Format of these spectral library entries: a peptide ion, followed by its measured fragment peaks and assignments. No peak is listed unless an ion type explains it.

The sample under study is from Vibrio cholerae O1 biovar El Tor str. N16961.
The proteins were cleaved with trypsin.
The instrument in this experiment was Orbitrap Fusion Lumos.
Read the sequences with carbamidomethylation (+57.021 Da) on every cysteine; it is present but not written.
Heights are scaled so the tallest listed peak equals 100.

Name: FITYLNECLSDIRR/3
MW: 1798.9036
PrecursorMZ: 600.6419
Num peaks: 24
102.055 4 imm(E)
120.081 46 imm(F)
136.076 8 imm(Y)
175.119 15 y1
201.123 6 int. LS
215.139 4 int. IT
229.118 4 int. DI
233.165 61 a2
237.123 12 int. TY-CO
261.160 16 b2
265.118 9 int. TY
357.177 14 int. LNE
444.306 9 y3
581.785 9 y9++
582.282 9 y9++ isotope
638.328 20 y10++
719.859 21 y11++
761.383 6 y12-H2O++
761.877 8 y12-NH3++
770.383 95 y12++
770.885 100 y12++ isotope
826.930 7 y13++
827.425 8 y13++ isotope
1145.534 4 y9-NH3
ID confidence: very strong